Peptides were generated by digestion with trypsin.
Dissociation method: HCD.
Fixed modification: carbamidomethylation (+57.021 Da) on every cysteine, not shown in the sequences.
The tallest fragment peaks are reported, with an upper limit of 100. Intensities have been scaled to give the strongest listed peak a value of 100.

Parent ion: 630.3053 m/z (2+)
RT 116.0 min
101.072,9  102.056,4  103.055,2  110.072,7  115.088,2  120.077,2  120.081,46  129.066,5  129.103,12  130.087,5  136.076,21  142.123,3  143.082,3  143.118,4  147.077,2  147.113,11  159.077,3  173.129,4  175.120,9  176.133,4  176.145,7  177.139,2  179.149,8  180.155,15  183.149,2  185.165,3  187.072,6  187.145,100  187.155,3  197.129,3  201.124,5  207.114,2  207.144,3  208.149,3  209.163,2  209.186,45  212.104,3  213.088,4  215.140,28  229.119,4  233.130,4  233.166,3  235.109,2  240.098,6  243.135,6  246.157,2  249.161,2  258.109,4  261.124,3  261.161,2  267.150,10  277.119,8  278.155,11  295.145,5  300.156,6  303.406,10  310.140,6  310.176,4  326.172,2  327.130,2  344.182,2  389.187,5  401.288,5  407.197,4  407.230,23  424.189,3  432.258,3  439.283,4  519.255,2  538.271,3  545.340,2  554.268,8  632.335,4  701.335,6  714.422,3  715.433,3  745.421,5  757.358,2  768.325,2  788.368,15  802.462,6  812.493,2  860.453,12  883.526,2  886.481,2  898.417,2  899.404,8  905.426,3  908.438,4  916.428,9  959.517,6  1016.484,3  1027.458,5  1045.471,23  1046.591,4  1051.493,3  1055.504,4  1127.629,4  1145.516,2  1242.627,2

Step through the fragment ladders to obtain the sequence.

The precursor ion at m/z 630.3053 carries charge 2+, so its neutral mass is 1258.596 Da.

Starting from water plus a proton (19.018), the y series reads from the C-terminus:
y1 147.113: +128.095 = K
y2 278.155: +131.042 = M
y3 407.197: +129.042 = E
y4 554.268: +147.071 = F
y5 701.335: +147.067 = F
y6 788.368: +87.033 = S
y7 916.428: +128.060 = Q
y8 1045.471: +129.043 = E
Whole peptide (MH+) minus the last y ion: 214.13 = a gap (could be L/I + T, in either order)

Start at 1.007 (a proton) and follow the b series from the N-terminus:
b2 215.140: +214.133 = a gap (could be L/I + T, in either order)
b3 344.182: +129.042 = E

So far the sequence reads <214.133>EQSFFEMK, with masses in place of the unread parts.

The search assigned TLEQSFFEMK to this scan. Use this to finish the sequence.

214.133 Da is TL, whose residues add up to 214.132.
Peptide mass: 1258.590 Da (calculated).

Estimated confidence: confident
Assigned peaks:
| m/z | ion |
|---|---|
| 101.072 | imm. Q |
| 102.056 | imm. E |
| 120.081 | imm. F |
| 129.103 | y1-H2O |
| 130.087 | y1-NH3 |
| 147.113 | y1 |
| 187.145 | a2 |
| 197.129 | b2-H2O |
| 207.114 | int. SF-CO |
| 215.140 | b2 |
| 235.109 | int. SF |
| 240.098 | int. EQ-H2O |
| 243.135 | int. LE |
| 258.109 | int. EQ |
| 261.124 | y2-NH3 |
| 267.150 | int. FF-CO |
| 277.119 | int. FE |
| 278.155 | y2 |
| 295.145 | int. FF |
| 326.172 | b3-H2O |
| 344.182 | b3 |
| 389.187 | y3-H2O |
| 407.197 | y3 |
| 424.189 | int. FFE |
| 554.268 | y4 |
| 701.335 | y5 |
| 788.368 | y6 |
| 898.417 | y7-H2O |
| 899.404 | y7-NH3 |
| 916.428 | y7 |
| 1027.458 | y8-H2O |
| 1045.471 | y8 |